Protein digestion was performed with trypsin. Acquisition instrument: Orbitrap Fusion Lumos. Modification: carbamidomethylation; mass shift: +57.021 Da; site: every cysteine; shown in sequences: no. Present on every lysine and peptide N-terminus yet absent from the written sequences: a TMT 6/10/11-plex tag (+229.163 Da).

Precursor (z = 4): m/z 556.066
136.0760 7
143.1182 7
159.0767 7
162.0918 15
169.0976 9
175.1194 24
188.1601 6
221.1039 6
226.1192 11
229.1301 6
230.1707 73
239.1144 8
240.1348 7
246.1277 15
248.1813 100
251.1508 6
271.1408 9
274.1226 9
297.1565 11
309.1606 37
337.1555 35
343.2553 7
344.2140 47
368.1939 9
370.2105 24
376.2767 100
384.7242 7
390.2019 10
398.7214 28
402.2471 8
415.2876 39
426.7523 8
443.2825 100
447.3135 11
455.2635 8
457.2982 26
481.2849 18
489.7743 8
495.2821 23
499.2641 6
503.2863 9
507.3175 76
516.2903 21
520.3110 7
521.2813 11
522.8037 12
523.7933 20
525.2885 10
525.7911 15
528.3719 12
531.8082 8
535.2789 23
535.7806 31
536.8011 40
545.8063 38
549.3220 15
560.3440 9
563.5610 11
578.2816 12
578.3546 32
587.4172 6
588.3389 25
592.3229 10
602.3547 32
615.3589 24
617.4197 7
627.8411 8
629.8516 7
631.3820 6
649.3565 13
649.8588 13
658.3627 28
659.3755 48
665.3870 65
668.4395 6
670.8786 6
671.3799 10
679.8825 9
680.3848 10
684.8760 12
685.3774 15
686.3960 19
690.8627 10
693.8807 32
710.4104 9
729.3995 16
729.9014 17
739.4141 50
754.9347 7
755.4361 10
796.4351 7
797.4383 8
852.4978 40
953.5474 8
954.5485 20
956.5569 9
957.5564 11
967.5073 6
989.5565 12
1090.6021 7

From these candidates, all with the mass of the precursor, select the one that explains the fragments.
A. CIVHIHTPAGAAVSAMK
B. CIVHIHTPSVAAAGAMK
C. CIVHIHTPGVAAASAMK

It is A, CIVHIHTPAGAAVSAMK.

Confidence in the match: 99%
Annotated peaks: 376.2767 -> y(1); 507.3175 -> y(2); 230.1707 -> tag ion; 665.3870 -> y(4); 739.4141 -> b(4); 536.8011 -> b(7)-H2O++; 852.4978 -> b(5); 545.8063 -> b(7)++; 578.3546 -> y(3); 602.3547 -> b(3); 693.8807 -> b(11)++; 658.3627 -> b(10)++; 370.2105 -> b(4)++; 495.2821 -> b(6)++; 729.9014 -> b(12)++ isotope; 729.3995 -> b(12)++; 685.3774 -> y(12)++; 649.8588 -> b(10)-H2O++ isotope; 649.3565 -> b(10)-H2O++; 684.8760 -> b(11)-H2O++; 989.5565 -> b(6); 226.1192 -> PAG internal; 297.1565 -> PAGA internal; 390.2019 -> b(1); 368.1939 -> PAGAA internal; 503.2863 -> b(2); 560.3440 -> y(3)-H2O; 271.1408 -> AGAA internal; 426.7523 -> b(5)++; 1090.6021 -> b(7); 629.8516 -> b(9)++
Probable second peptide in the scan: INMAHLCIAGSHAVNGVAR (4+, m/z 555.80): 175.1194 -> y(1); 402.2471 -> y(4); 457.2982 -> b(2); 516.2903 -> y(5); 588.3389 -> b(3); 615.3589 -> y(6); 659.3755 -> b(4); 686.3960 -> y(7); 796.4351 -> b(5); 967.5073 -> y(10)